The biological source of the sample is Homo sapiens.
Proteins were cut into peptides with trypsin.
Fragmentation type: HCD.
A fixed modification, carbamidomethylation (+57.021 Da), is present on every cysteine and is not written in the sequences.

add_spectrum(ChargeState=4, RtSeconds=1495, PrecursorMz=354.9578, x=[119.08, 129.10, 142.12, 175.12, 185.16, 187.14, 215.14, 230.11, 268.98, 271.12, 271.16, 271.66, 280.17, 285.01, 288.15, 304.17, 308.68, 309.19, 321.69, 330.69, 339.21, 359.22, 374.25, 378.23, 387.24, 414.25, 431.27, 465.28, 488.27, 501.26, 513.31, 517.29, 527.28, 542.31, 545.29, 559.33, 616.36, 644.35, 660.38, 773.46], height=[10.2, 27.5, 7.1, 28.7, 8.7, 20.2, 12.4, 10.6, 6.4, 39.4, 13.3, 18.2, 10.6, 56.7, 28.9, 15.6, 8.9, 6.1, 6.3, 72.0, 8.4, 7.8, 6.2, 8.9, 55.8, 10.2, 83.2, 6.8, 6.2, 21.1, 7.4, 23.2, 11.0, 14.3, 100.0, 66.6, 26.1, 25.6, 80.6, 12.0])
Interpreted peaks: 175.12 (y(1)) | 187.14 (int. IT-CO) | 215.14 (int. IT) | 230.11 (int. TQ) | 271.12 (b(2)-NH3) | 271.66 (y(5)-NH3^2) | 280.17 (y(5)^2) | 288.15 (b(2)) | 321.69 (y(6)-H2O^2) | 330.69 (y(6)^2) | 359.22 (a(3)) | 374.25 (y(3)) | 378.23 (y(7)-H2O^2) | 387.24 (y(7)^2) | 414.25 (y(4)-NH3) | 431.27 (y(4)) | 465.28 (y(9)^2) | 488.27 (b(4)) | 517.29 (a(5)) | 527.28 (b(5)-H2O) | 542.31 (y(5)-NH3) | 545.29 (b(5)) | 559.33 (y(5)) | 616.36 (a(6)) | 644.35 (b(6)) | 660.38 (y(6)) | 773.46 (y(7))
Top candidate: MRVTGVITQGAKR
Confidence: very high
Competing matches: -
PTMs: none
Elemental formula: C59H109N21O17S
Monoisotopic mass: 1415.8031 Da
Error: -0.7 ppm
From protein: EGF-like repeat and discoidin I-like domain-containing protein 3 (EDIL3, O43854)
Residues the ladder does not order: M1-R2, V3-T4, A11-K12